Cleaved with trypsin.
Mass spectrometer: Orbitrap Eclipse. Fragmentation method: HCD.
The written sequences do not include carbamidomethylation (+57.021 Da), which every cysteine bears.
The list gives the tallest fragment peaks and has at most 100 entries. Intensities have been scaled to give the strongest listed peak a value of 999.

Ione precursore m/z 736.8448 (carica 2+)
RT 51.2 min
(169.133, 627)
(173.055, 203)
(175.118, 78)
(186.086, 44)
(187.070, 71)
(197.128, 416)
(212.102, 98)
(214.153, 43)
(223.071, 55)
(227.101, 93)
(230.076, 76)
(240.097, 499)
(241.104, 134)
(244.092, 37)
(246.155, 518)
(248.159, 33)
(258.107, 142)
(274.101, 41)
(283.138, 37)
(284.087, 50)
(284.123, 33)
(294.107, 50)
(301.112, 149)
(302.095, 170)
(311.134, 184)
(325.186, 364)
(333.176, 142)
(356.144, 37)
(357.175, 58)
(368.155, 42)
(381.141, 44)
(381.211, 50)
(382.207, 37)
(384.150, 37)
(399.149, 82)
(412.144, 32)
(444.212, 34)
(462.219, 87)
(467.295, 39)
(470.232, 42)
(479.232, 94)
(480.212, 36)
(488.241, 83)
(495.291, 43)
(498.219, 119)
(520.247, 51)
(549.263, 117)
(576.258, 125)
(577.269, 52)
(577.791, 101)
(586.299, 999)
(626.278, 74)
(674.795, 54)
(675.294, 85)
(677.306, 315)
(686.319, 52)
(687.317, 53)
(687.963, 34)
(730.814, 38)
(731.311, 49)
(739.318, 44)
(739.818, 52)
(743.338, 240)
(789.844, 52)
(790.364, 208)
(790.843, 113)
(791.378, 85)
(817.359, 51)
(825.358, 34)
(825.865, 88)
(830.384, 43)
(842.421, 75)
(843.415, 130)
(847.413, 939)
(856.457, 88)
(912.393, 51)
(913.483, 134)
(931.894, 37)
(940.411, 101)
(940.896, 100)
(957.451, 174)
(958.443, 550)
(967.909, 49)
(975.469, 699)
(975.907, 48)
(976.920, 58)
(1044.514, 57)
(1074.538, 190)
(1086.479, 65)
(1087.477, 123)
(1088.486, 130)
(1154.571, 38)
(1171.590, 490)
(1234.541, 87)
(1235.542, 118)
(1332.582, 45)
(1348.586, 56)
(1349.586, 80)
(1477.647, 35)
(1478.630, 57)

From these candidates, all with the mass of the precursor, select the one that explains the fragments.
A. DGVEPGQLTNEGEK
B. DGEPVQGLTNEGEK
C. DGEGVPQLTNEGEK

Answer: B, DGEPVQGLTNEGEK. A count of matched b and y ions gives 8 for A, 15 for B and 8 for C.

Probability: 99%
Fragment assignments:
  333.176 y3
  462.219 y4
  576.258 y5
  677.306 y6
  847.413 y8
  975.469 y9
  488.241 y9^2
  1074.538 y10
  1171.590 y11
  586.299 y11^2
  173.055 b2
  302.095 b3
  399.149 b4
  498.219 b5
  626.278 b6
  444.212 y4-H2O
  830.384 y8-NH3
  957.451 y9-H2O
  958.443 y9-NH3
  479.232 y9-H2O^2
  1154.571 y11-NH3
  577.791 y11-NH3^2
  284.087 b3-H2O
  381.141 b4-H2O
  480.212 b5-H2O
  274.101 a3
  169.133 int PV-CO
  186.086 int QG
  187.070 int GE
  197.128 int PV
  227.101 int EP
  244.092 int NE
  284.123 int GEP
  301.112 int NEG
  325.186 int PVQ
  382.207 int PVQG
  495.291 int PVQGL
Probable second peptide in the scan: EQAGGDATENFEDVGHSTDAR (3+, m/z 735.98): y1 175.118, y2 246.155, b2 258.107, y5 549.263, y6 686.319, y7 743.338, y10 1086.479